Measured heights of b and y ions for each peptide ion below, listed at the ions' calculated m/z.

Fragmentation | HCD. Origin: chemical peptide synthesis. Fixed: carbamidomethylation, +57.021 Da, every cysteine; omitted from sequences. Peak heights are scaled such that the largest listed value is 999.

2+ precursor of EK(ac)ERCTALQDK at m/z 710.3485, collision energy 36
147.113	559	y1
262.140	819	y2
300.155	90	b2
373.169	639	b5^2+
390.198	240	y3
423.692	120	b6^2+
459.211	140	b7^2+
496.253	40	y8^2+
503.282	180	y4
560.774	20	y9^2+
574.320	80	y5
585.299	130	b4
637.296	50	b10^2+
645.827	70	y10^2+
675.367	50	y6
745.330	80	b5
835.398	60	y7
846.377	210	b6
917.415	949	b7
991.499	60	y8
1030.499	999	b8
1120.542	80	y9
1158.557	450	b9
1273.584	470	b10

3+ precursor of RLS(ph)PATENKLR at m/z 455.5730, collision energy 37
175.119	999	y1
265.674	100	y4^2+
270.192	699	b2
288.203	480	y2
380.719	100	y6^2+
416.298	380	y3
437.191	130	b3
530.341	899	y4
605.281	210	b5
659.383	589	y5
760.431	659	y6
831.468	180	y7

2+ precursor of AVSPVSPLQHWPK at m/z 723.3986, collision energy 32
147.113	70	y1
171.113	450	b2
244.166	529	y2
258.145	210	b3
355.198	70	b4
430.245	210	y3
453.253	190	y7^2+
454.266	40	b5
496.769	500	y8^2+
541.298	20	b6
546.303	90	y9^2+
567.304	190	y4
594.830	999	y10^2+
638.351	709	b7
687.880	10	y12^2+
695.362	90	y5
808.446	60	y6
905.499	949	y7
992.531	969	y8
1091.600	250	y9
1188.652	430	y10
1202.632	50	b11
1275.684	210	y11

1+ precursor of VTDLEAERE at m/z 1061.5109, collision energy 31
201.123	30	b2
304.162	190	y2
316.150	80	b3
429.234	40	b4
433.204	50	y3
504.241	270	y4
558.277	40	b5
629.314	70	b6
746.368	999	y6
861.395	50	y7
914.458	150	b8

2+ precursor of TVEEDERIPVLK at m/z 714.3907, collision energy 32
147.113	839	y1
201.123	889	b2
260.197	889	y2
330.166	130	b3
427.777	60	y7^2+
430.193	100	b7^2+
456.318	509	y4
486.735	170	b8^2+
535.262	130	b9^2+
549.811	120	y9^2+
569.402	70	y5
574.235	40	b5
584.796	50	b10^2+
614.333	410	y10^2+
663.867	200	y11^2+
725.503	120	y6
854.546	370	y7
859.379	300	b7
969.573	210	y8
972.463	450	b8
1069.516	60	b9
1098.615	350	y9
1168.584	869	b10
1227.658	999	y10
1281.668	519	b11

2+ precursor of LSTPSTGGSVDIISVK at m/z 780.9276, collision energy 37
147.113	579	y1
201.123	340	b2
246.181	290	y2
302.171	30	b3
333.213	999	y3
399.224	20	b4
446.297	679	y4
559.381	509	y5
630.346	310	y13^2+
644.325	20	b7
674.408	440	y6
680.870	60	y14^2+
773.477	210	y7
860.509	210	y8
917.530	380	y9
974.552	889	y10
1002.474	20	b11
1075.599	679	y11
1162.631	669	y12
1259.684	400	y13

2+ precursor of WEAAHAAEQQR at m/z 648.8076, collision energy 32
175.119	120	y1
303.178	50	y2
316.129	390	b2
387.166	370	b3
420.210	599	y7^2+
431.236	160	y3
455.728	160	y8^2+
458.203	90	b4
491.247	500	y9^2+
555.768	220	y10^2+
560.279	180	y4
595.262	170	b5
631.316	689	y5
666.299	120	b6
702.353	999	y6
737.337	50	b7
839.412	749	y7
866.379	60	b8
910.449	300	y8
981.486	470	y9
994.438	20	b9
1110.529	90	y10